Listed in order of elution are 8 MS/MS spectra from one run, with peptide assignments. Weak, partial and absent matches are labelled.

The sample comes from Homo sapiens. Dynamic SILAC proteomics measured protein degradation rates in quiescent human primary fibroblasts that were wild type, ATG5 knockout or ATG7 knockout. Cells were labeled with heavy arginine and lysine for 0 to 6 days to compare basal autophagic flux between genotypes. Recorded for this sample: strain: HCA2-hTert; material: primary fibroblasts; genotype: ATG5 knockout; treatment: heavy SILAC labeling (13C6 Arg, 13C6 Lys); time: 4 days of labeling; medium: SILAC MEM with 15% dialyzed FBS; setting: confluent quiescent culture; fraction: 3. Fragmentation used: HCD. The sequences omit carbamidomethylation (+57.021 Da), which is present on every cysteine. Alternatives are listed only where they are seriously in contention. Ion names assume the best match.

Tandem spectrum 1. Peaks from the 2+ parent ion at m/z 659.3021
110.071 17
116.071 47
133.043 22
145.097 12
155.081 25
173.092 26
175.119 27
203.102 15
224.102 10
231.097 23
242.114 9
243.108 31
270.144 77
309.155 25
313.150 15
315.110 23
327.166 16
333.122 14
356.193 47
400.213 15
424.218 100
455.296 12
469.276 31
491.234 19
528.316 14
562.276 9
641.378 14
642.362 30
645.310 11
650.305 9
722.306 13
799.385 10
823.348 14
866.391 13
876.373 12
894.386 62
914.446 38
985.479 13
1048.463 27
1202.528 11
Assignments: y5 = 424.218, y3 = 270.144, b9 = 894.386, y1 = 116.071, y10 = 914.446, b11 = 1048.463, b2 = 173.092, y4-H2O = 309.155, b2-H2O = 155.081, b3-H2O = 315.110, imm. C(cam) = 133.043, internal PQHGA = 491.234, imm. H = 110.071, y4 = 327.166, b8 = 823.348, b3 = 333.122, y11 = 985.479, a9 = 866.391, a2 = 145.097, b9-H2O = 876.373, b13 = 1202.528
Top candidate: ATCAPQHGAPGPGP
Match confidence: 99%
Other candidates: none found
Explained intensity: 64% | Bonds covered: 8 of 13 | Observed mass: 1316.590 Da | Residues the ladder does not order: A1-T2, P5-G8, P12-G13

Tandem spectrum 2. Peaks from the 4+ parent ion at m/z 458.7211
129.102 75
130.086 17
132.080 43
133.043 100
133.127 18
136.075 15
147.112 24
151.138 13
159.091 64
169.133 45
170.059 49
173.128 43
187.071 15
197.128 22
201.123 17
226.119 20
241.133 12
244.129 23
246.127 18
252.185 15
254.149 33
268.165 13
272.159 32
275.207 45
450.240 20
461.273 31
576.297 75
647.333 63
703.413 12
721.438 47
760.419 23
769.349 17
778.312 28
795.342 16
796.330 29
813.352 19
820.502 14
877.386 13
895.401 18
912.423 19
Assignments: imm. C(cam) = 133.043, y5 = 576.297, y1-H2O = 129.102, imm. W = 159.091, y6 = 647.333, y2 = 275.207, y4 = 461.273, y1 = 147.112, y7 = 760.419, b7 = 813.352, b8 = 912.423, y1-NH3 = 130.086, b7-H2O = 795.342
Top candidate: WVSHDSTVCLADADKK
Match confidence: 99%
Other candidates: none found
Explained intensity: 47% | Bonds covered: 8 of 15 | Observed mass: 1830.855 Da | Residues the ladder does not order: W1-T7, A13-D14

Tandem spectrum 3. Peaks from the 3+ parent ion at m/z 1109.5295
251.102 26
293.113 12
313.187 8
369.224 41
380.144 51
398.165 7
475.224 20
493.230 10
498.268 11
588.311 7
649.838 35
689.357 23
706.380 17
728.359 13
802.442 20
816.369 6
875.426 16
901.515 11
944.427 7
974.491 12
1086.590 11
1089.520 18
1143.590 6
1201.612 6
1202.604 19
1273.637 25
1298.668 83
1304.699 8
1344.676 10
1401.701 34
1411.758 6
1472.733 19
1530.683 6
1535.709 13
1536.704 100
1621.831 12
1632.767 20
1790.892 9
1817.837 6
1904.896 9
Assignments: y12 = 1298.668, internal SYE = 380.144, y12^2 = 649.838, internal SY = 251.102, y6 = 689.357, y4 = 475.224, y7 = 802.442, y22-H2O^2 = 1202.604, y13^2 = 706.380, internal YE = 293.113, y10 = 1086.590, y8 = 901.515, internal SYEL = 493.230, y16 = 1790.892, internal PDGQ = 398.165, y5 = 588.311, y13 = 1411.758, y11 = 1201.612
Top candidate: ENEMATAASSSSLEKSYELPDGQVITIGNER
Match confidence: 90%
Other candidates: none found
Explained intensity: 48% | Bonds covered: 10 of 30 | Observed mass: 3325.567 Da | Residues the ladder does not order: E1-K15, S16-E18, G22-Q23, G28-R31

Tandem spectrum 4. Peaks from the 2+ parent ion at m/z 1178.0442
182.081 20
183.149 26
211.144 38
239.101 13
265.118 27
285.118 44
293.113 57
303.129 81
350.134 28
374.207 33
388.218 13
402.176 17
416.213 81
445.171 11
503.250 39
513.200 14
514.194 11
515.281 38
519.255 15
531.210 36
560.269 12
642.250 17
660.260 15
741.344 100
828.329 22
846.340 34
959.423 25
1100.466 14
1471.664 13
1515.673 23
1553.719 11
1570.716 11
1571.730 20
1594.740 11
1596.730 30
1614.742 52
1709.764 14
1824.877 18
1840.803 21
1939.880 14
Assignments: y6 = 741.344, b3 = 303.129, b4 = 416.213, internal YE = 293.113, b16 = 1614.742, b3-H2O = 285.118, internal PIYE = 503.250, b5 = 515.281, internal PI = 211.144, y4 = 531.210, internal PIY = 374.207, b16-H2O = 1596.730, y3-H2O = 350.134, internal YE-CO = 265.118, internal PI-CO = 183.149, b15 = 1515.673, y17 = 1840.803, y1 = 182.081, b18 = 1824.877, y18 = 1939.880, y16 = 1709.764, y4-H2O = 513.200, a4 = 388.218, y2 = 239.101, internal PIYEG = 560.269, y15 = 1594.740
Top candidate: [+43.0058]-TTGIVMDSGDGVTHTVPIYEGY
Match confidence: 90%
Other candidates: none found
Explained intensity: 79% | Bonds covered: 10 of 21 | Observed mass: 2354.074 Da | Residues the ladder does not order: T1-G3, S8-T15, P17-I18, Y19-E20

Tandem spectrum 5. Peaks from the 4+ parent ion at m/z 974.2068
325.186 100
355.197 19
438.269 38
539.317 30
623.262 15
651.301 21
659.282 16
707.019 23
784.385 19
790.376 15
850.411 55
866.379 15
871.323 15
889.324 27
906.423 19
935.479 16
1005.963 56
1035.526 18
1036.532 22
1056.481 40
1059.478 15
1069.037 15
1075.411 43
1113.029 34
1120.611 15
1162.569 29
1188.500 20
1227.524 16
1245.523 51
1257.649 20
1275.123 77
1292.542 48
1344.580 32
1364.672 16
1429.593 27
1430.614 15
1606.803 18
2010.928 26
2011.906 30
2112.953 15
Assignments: internal VPQ = 325.186, y22^2 = 1275.123, y17^2 = 1005.963, y22^3 = 850.411, b11 = 1245.523, y11 = 1292.542, b9 = 1075.411, y18^2 = 1056.481, internal PQVI = 438.269, y19^2 = 1113.029, b12 = 1344.580, internal PQVIT = 539.317, y20^2 = 1162.569, y12 = 1429.593, b8 = 889.324, y17 = 2010.928, b10 = 1188.500, b6 = 659.282, b11-H2O = 1227.524, y7 = 866.379, b8-H2O = 871.323
Top candidate: EAMQQADDWLGVPQVITPEEIIHPDVDEHSVMTY picked at isotope +1
Match confidence: 90%
Other candidates: none found
Explained intensity: 70% | Bonds covered: 13 of 33 | Observed mass: 3892.798 Da (M+1 peak) | Residues the ladder does not order: E1-A6, P13-Q14, P18-I22, P24-D27, E28-Y34

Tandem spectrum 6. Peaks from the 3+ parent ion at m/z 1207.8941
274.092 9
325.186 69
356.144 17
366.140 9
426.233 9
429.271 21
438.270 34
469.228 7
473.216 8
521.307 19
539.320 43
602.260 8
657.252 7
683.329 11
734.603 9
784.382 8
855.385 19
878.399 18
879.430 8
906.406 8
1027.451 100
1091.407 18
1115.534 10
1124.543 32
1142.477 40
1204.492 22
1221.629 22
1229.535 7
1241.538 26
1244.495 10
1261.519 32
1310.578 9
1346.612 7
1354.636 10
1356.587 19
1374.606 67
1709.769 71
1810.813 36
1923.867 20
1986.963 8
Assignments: y9 = 1027.451, y15 = 1709.769, internal PQV = 325.186, b12 = 1374.606, internal PQVIT = 539.320, y10 = 1142.477, y16 = 1810.813, internal IPQV = 438.270, b11 = 1261.519, y20^2 = 1124.543, y11 = 1241.538, b10 = 1204.492, y15^2 = 855.385, b12-H2O = 1356.587, b9 = 1091.407, internal PEE = 356.144, y12 = 1354.636, y20-H2O^2 = 1115.534, b11-NH3 = 1244.495, y4 = 473.216, y5 = 602.260, internal PEEI = 469.228, a12 = 1346.612
Top candidate: EAM[+15.9949]QQADDWLGIPQVITPEEIVDPNVDEHSVM
Match confidence: 90%
Other candidates: none found
Explained intensity: 78% | Bonds covered: 12 of 31 | Observed mass: 3620.660 Da | Residues the ladder does not order: E1-W9, P13-I16, P18-E20, P24-D27, H29-M32

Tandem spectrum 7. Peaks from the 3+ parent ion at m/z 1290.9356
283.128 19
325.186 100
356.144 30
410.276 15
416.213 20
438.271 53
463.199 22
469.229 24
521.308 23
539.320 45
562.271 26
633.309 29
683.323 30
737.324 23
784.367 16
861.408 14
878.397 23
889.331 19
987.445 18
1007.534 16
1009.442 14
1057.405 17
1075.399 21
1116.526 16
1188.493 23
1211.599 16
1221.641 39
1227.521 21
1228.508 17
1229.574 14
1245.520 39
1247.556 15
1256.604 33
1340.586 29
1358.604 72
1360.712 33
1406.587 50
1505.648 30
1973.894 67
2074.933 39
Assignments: internal PQV = 325.186, b12 = 1358.604, y17 = 1973.894, internal IPQV = 438.271, y12 = 1406.587, internal PQVIT = 539.320, b11 = 1245.520, y18 = 2074.933, y22^2 = 1256.604, internal PEE = 356.144, y13 = 1505.648, internal PEEIVD = 683.323, b12-H2O = 1340.586, internal PEEI = 469.229, b10 = 1188.493, y6 = 737.324, b9 = 1075.399, b11-H2O = 1227.521, b8 = 889.331, y2 = 283.128, y17^2 = 987.445, b11-NH3 = 1228.508, b9-H2O = 1057.405
Top candidate: EAMQQADDWLGIPQVITPEEIVDPNVDEHSVMTY picked at isotope +1
Match confidence: 90%
Other candidates: none found
Explained intensity: 70% | Bonds covered: 11 of 33 | Observed mass: 3869.785 Da (M+1 peak) | Residues the ladder does not order: E1-D8, P13-I16, P18-I21, D23-E28, H29-M32, T33-Y34

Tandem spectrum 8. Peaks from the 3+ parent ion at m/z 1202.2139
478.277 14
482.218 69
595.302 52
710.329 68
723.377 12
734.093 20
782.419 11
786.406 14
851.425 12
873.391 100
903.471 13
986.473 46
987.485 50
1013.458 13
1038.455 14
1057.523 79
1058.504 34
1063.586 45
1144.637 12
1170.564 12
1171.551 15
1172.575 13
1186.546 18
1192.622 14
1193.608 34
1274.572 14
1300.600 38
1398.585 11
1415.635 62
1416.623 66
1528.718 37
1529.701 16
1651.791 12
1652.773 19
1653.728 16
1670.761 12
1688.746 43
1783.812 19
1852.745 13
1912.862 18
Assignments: y6 = 873.391, y8 = 1057.523, y3 = 482.218, y5 = 710.329, y11 = 1415.635, y4 = 595.302, y7+i = 987.485, y7 = 986.473, b10 = 1063.586, y13 = 1688.746, y10 = 1300.600, y12 = 1528.718, y9 = 1186.546, b11 = 1192.622, b18^2 = 1038.455, internal VHQL = 478.277, b15 = 1651.791, b7 = 723.377, b8 = 851.425, y11-NH3 = 1398.585
Top candidate: NATLSVHQLVENTDETYCIDNEALYDICFR picked at isotope +1
Match confidence: 60%
Other candidates: NATLSVHQLVEN[+0.9840]TDETYCIDNEALYDICFR (prob. 30%)
Observed mass: 3603.620 Da (M+1 peak)